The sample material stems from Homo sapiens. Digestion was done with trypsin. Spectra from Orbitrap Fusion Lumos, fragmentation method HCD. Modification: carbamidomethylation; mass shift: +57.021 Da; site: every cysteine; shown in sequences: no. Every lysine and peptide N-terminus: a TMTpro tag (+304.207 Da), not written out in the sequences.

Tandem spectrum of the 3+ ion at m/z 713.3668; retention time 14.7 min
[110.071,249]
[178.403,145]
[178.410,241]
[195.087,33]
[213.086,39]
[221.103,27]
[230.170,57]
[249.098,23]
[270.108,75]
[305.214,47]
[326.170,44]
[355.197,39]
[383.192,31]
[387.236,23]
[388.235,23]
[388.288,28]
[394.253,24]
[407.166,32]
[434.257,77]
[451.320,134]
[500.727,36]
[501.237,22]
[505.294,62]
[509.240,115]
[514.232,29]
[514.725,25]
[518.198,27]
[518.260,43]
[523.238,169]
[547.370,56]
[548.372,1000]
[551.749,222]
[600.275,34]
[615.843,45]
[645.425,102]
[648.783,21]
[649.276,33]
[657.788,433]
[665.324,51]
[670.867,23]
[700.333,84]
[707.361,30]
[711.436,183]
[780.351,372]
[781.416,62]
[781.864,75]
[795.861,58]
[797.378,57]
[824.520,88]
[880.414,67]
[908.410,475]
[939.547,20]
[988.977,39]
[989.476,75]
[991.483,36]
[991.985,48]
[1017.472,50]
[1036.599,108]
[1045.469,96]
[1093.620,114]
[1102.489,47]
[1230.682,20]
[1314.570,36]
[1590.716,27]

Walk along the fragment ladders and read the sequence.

Precursor m/z = 713.3668, charge = 3+, neutral mass = 2137.079 Da.

The y ladder begins at 19.018 (water plus a proton) and is read from the C-terminus:
y1 451.320: +432.302 = K(+304.21)
y2 548.372: +97.052 = P
y3 711.436: +163.064 = Y
y4 824.520: +113.084 = L/I
y5 939.547: +115.027 = D
y6 1036.599: +97.052 = P
y7 1093.620: +57.021 = G
y8 1230.682: +137.062 = H
MH+ - last y ion: 907.40 = a gap (residues unknown)

b ladder from the N-terminus, baseline proton = 1.007:
b1 434.257: +433.250 = E with the terminal +304.21
b2 505.294: +71.037 = A
b3 665.324: +160.030 = C(+57.02)
b4 780.351: +115.027 = D
b5 908.410: +128.059 = Q
b6 1045.469: +137.059 = H
b7 1102.489: +57.020 = G
b9 1314.570: +212.081 = a gap, perhaps D + P
b11 1590.716: +276.146 = a gap, perhaps L/I + Y
Delta (MH+ - H2O - last b): 529.36 = a gap, perhaps K(+304.21) + P

The peptide that matches is EACDQHGPDLYPK, with a calculated mass of 2137.076 Da. Caveat: nothing in these steps tells L from I.

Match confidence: secure, 99%
Fragment assignments:
451.320 y1
548.372 y2
711.436 y3
824.520 y4
939.547 y5
1036.599 y6
1093.620 y7
1230.682 y8
615.843 y8^2+
434.257 b1
505.294 b2
665.324 b3
780.351 b4
908.410 b5
1045.469 b6
523.238 b6^2+
1102.489 b7
551.749 b7^2+
600.275 b8^2+
1314.570 b9
657.788 b9^2+
1590.716 b11
795.861 b11^2+
670.867 y9-H2O^2+
514.232 b6-H2O^2+
514.725 b6-NH3^2+
648.783 b9-H2O^2+
649.276 b9-NH3^2+
880.414 a5
1017.472 a6
707.361 parent-H2O^3+
195.087 int HG
213.086 int PD
270.108 int GPD
326.170 int PDL
383.192 int GPDL
407.166 int HGPD
110.071 immonium H
305.214 whole tag